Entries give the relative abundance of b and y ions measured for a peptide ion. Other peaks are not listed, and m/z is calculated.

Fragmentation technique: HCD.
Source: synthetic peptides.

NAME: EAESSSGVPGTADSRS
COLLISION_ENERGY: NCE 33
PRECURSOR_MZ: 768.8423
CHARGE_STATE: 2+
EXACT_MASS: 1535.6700
#1 (201.0870,8) (b2)
#2 (262.1510,2) (y2)
#3 (330.1296,5) (b3)
#4 (349.1830,22) (y3)
#5 (395.6881,3) (y8++)
#6 (417.1616,2) (b4)
#7 (464.2100,3) (y4)
#8 (535.2471,2) (y5)
#9 (636.2947,1) (y6)
#10 (648.2471,2) (b7)
#11 (693.3162,4) (y7)
#12 (747.3156,1) (b8)
#13 (790.3690,100) (y8)
#14 (889.4374,3) (y9)
#15 (946.4589,10) (y10)
#16 (1033.4908,9) (y11)
#17 (1120.5229,6) (y12)
#18 (1207.5549,6) (y13)
END

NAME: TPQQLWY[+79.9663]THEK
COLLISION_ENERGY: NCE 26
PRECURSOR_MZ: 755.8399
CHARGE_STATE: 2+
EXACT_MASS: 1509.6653
#1 (147.1128,25) (y1)
#2 (199.1077,10) (b2)
#3 (276.1554,9) (y2)
#4 (413.2143,13) (y3)
#5 (455.2249,34) (b4)
#6 (514.2620,8) (y4)
#7 (568.3090,29) (b5)
#8 (656.7897,28) (y9++)
#9 (682.7872,24) (b10++)
#10 (705.3161,100) (y10++)
#11 (754.3882,11) (b6)
#12 (757.2916,33) (y5)
#13 (943.3710,77) (y6)
#14 (1056.4551,55) (y7)
#15 (1184.5135,14) (y8)
END

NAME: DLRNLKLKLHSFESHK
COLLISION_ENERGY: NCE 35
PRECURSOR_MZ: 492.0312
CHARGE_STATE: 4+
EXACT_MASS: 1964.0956
#1 (147.1128,83) (y1)
#2 (229.1183,28) (b2)
#3 (250.1348,3) (b4++)
#4 (284.1717,18) (y2)
#5 (324.1610,7) (y5++)
#6 (367.6770,17) (y6++)
#7 (370.7243,6) (b6++)
#8 (371.2037,21) (y3)
#9 (385.2194,10) (b3)
#10 (409.2278,2) (y10+++)
#11 (411.2593,57) (b10+++)
#12 (427.2664,17) (b7++)
#13 (436.2065,14) (y7++)
#14 (440.2700,29) (b11+++)
#15 (489.2928,10) (b12+++)
#16 (489.6208,10) (y12+++)
#17 (491.3138,8) (b8++)
#18 (499.2623,50) (b4)
#19 (500.2463,32) (y4)
#20 (532.3070,11) (b13+++)
#21 (547.8558,6) (b9++)
#22 (556.7960,14) (y9++)
#23 (561.3176,10) (b14+++)
#24 (579.6688,3) (y14+++)
#25 (607.0040,20) (b15+++)
#26 (612.3464,47) (b5)
#27 (613.3380,100) (y10++)
#28 (616.3853,28) (b10++)
#29 (647.3148,20) (y5)
#30 (659.9013,6) (b11++)
#31 (677.3855,6) (y11++)
#32 (733.4355,3) (b12++)
#33 (734.3468,30) (y6)
#34 (740.4413,21) (b6)
#35 (797.9568,7) (b13++)
#36 (841.4728,16) (b14++)
#37 (871.4057,6) (y7)
#38 (981.6204,3) (b8)
#39 (984.4897,4) (y8)
END

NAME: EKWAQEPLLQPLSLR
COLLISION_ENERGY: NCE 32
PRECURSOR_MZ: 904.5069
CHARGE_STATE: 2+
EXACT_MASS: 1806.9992
#1 (175.1190,6) (y1)
#2 (258.1448,7) (b2)
#3 (288.2030,2) (y2)
#4 (375.2350,4) (y3)
#5 (444.2242,19) (b3)
#6 (515.2612,7) (b4)
#7 (518.8293,2) (y9++)
#8 (585.3719,28) (y5)
#9 (643.3198,5) (b5)
#10 (713.4304,13) (y6)
#11 (772.3624,8) (b6)
#12 (826.5145,8) (y7)
#13 (839.9856,4) (y14++)
#14 (939.5986,3) (y8)
#15 (1036.6514,100) (y9)
#16 (1095.5834,2) (b9)
#17 (1165.6940,30) (y10)
#18 (1223.6418,2) (b10)
#19 (1293.7526,21) (y11)
#20 (1364.7897,28) (y12)
#21 (1550.8689,11) (y13)
END

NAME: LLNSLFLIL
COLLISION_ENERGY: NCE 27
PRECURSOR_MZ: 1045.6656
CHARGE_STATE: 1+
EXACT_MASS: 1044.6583
#1 (227.1754,23) (b2)
#2 (341.2183,19) (b3)
#3 (428.2504,49) (b4)
#4 (541.3344,32) (b5)
#5 (688.4028,100) (b6)
#6 (801.4869,54) (b7)
END

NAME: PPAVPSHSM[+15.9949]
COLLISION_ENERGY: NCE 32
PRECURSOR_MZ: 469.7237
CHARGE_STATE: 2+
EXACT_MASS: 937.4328
#1 (166.0532,100) (y1)
#2 (195.1128,8) (b2)
#3 (253.0853,24) (y2)
#4 (266.1499,13) (b3)
#5 (337.1523,3) (y6++)
#6 (343.6847,14) (b7++)
#7 (365.2183,19) (b4)
#8 (387.2007,13) (b8++)
#9 (390.1442,12) (y3)
#10 (421.1973,52) (y8++)
#11 (477.1762,5) (y4)
#12 (549.3031,10) (b6)
#13 (574.2290,90) (y5)
#14 (673.2974,22) (y6)
#15 (686.3621,10) (b7)
#16 (744.3345,17) (y7)
#17 (773.3940,11) (b8)
#18 (841.3873,62) (y8)
END

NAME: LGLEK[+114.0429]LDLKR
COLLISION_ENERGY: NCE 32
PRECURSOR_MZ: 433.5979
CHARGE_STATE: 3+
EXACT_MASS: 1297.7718
#1 (171.1128,48) (b2)
#2 (175.1190,53) (y1)
#3 (208.6526,22) (y3++)
#4 (266.1661,2) (y4++)
#5 (284.1969,4) (b3)
#6 (303.2139,30) (y2)
#7 (322.7081,3) (y5++)
#8 (413.2395,3) (b4)
#9 (416.2980,55) (y3)
#10 (443.7771,52) (y6++)
#11 (508.2984,46) (y7++)
#12 (531.3250,66) (y4)
#13 (564.8404,64) (y8++)
#14 (593.3511,100) (y9++)
#15 (644.4090,69) (y5)
#16 (655.3774,5) (b5)
#17 (883.4883,3) (b7)
#18 (886.5469,26) (y6)
#19 (1015.5895,21) (y7)
END

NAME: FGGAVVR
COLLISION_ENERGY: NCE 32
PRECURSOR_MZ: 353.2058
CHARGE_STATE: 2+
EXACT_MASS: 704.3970
#1 (175.1190,43) (y1)
#2 (205.0972,10) (b2)
#3 (262.1186,5) (b3)
#4 (274.1874,15) (y2)
#5 (373.2558,8) (y3)
#6 (444.2929,6) (y4)
#7 (501.3144,32) (y5)
#8 (558.3358,100) (y6)
END

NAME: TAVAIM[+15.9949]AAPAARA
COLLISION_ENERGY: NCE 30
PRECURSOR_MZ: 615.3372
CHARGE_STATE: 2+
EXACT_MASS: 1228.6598
#1 (173.0921,8) (b2)
#2 (246.1561,5) (y2)
#3 (272.1605,6) (b3)
#4 (317.1932,3) (y3)
#5 (343.1976,62) (b4)
#6 (387.7000,11) (y8++)
#7 (388.2303,1) (y4)
#8 (444.2420,38) (y9++)
#9 (456.2816,13) (b5)
#10 (485.2831,100) (y5)
#11 (529.2948,4) (y11++)
#12 (556.3202,55) (y6)
#13 (603.3171,7) (b6)
#14 (627.3573,81) (y7)
#15 (674.3542,7) (b7)
#16 (745.3913,4) (b8)
#17 (774.3927,93) (y8)
#18 (887.4767,76) (y9)
#19 (1057.5823,6) (y11)
END

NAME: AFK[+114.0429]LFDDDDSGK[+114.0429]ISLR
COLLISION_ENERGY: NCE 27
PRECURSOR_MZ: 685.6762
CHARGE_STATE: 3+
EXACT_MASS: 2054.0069
#1 (175.1190,25) (y1)
#2 (219.1128,18) (b2)
#3 (288.2030,12) (y2)
#4 (365.7321,11) (y5++)
#5 (375.2350,81) (y3)
#6 (394.2429,13) (y6++)
#7 (437.7589,33) (y7++)
#8 (461.2507,100) (b3)
#9 (488.3191,90) (y4)
#10 (495.2724,18) (y8++)
#11 (552.7858,11) (y9++)
#12 (574.3348,36) (b4)
#13 (591.2591,5) (b9++)
#14 (610.2993,36) (y10++)
#15 (667.8127,47) (y11++)
#16 (721.4032,21) (b5)
#17 (730.4570,19) (y5)
#18 (741.3470,98) (y12++)
#19 (784.3548,5) (b12++)
#20 (787.4785,53) (y6)
#21 (797.8890,89) (y13++)
#22 (836.4301,7) (b6)
#23 (840.8969,6) (b13++)
#24 (874.5105,35) (y7)
#25 (918.9579,94) (y14++)
#26 (989.5374,23) (y8)
#27 (992.4922,6) (y15++)
#28 (1066.4840,9) (b8)
#29 (1104.5643,15) (y9)
#30 (1181.5110,10) (b9)
#31 (1219.5913,16) (y10)
#32 (1334.6183,21) (y11)
#33 (1481.6866,10) (y12)
END

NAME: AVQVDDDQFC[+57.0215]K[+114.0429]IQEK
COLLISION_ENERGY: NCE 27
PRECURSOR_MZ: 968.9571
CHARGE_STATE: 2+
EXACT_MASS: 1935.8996
#1 (147.1128,8) (y1)
#2 (171.1128,21) (b2)
#3 (276.1554,12) (y2)
#4 (299.1714,100) (b3)
#5 (398.2398,17) (b4)
#6 (404.2140,35) (y3)
#7 (513.2667,6) (b5)
#8 (517.2980,26) (y4)
#9 (628.2937,4) (b6)
#10 (743.3206,9) (b7)
#11 (759.4359,16) (y5)
#12 (770.3408,7) (y11++)
#13 (819.8751,18) (y12++)
#14 (871.3792,7) (b8)
#15 (883.9044,37) (y13++)
#16 (919.4666,39) (y6)
#17 (933.4385,10) (y14++)
#18 (1018.4476,10) (b9)
#19 (1066.5350,41) (y7)
#20 (1178.4783,7) (b10)
#21 (1194.5936,17) (y8)
#22 (1309.6205,20) (y9)
#23 (1424.6475,23) (y10)
#24 (1533.7002,12) (b12)
#25 (1539.6744,59) (y11)
#26 (1638.7428,32) (y12)
END

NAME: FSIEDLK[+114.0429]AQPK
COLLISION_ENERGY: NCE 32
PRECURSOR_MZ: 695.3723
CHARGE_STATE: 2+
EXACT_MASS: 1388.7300
#1 (147.1128,7) (y1)
#2 (235.1077,44) (b2)
#3 (244.1656,79) (y2)
#4 (348.1918,5) (b3)
#5 (372.2242,14) (y3)
#6 (399.7452,2) (y6++)
#7 (443.2613,46) (y4)
#8 (457.2587,2) (y7++)
#9 (477.2344,6) (b4)
#10 (521.7800,7) (y8++)
#11 (578.3220,14) (y9++)
#12 (592.2613,9) (b5)
#13 (621.8381,7) (y10++)
#14 (685.3992,44) (y5)
#15 (705.3454,3) (b6)
#16 (798.4832,34) (y6)
#17 (913.5101,78) (y7)
#18 (947.4833,4) (b7)
#19 (1018.5204,3) (b8)
#20 (1042.5527,100) (y8)
#21 (1146.5790,4) (b9)
#22 (1155.6368,28) (y9)
#23 (1242.6688,12) (y10)
END

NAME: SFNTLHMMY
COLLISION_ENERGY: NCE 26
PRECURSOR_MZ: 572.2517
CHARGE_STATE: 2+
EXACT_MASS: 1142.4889
#1 (182.0812,76) (y1)
#2 (235.1077,53) (b2)
#3 (313.1216,11) (y2)
#4 (349.1506,6) (b3)
#5 (350.6743,3) (b6++)
#6 (416.1945,7) (b7++)
#7 (444.1621,3) (y3)
#8 (450.1983,8) (b4)
#9 (455.2015,3) (y7++)
#10 (481.7148,3) (b8++)
#11 (528.7357,5) (y8++)
#12 (581.2211,23) (y4)
#13 (694.3051,16) (y5)
#14 (700.3413,15) (b6)
#15 (795.3528,24) (y6)
#16 (831.3818,28) (b7)
#17 (909.3957,100) (y7)
#18 (962.4222,36) (b8)
#19 (1056.4641,2) (y8)
END

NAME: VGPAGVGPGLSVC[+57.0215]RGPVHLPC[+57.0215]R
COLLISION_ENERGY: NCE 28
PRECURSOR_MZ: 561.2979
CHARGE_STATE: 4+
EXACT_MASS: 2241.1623
#1 (157.0972,5) (b2)
#2 (175.1190,4) (y1)
#3 (254.1499,5) (b3)
#4 (325.1870,11) (b4)
#5 (341.6763,6) (y5++)
#6 (382.2085,14) (b5)
#7 (432.2024,23) (y3)
#8 (450.9009,1) (y11+++)
#9 (479.9116,4) (y12+++)
#10 (481.2769,7) (b6)
#11 (538.2984,3) (b7)
#12 (545.2864,7) (y4)
#13 (546.2982,3) (y9++)
#14 (566.6350,2) (b18+++)
#15 (568.9644,46) (y15+++)
#16 (587.9715,100) (y16+++)
#17 (604.3297,2) (b19+++)
#18 (620.9943,17) (y17+++)
#19 (626.3135,11) (y10++)
#20 (640.0015,51) (y18+++)
#21 (663.6805,30) (y19+++)
#22 (675.8477,9) (y11++)
#23 (682.3453,4) (y5)
#24 (696.0314,16) (y20+++)
#25 (715.0386,19) (y21+++)
#26 (719.3637,31) (y12++)
#27 (731.3852,2) (b16++)
#28 (775.9058,7) (y13++)
#29 (804.4165,10) (y14++)
#30 (852.9429,13) (y15++)
#31 (881.4536,24) (y16++)
#32 (930.9878,2) (y17++)
#33 (959.4985,3) (y18++)
#34 (995.0171,3) (y19++)
END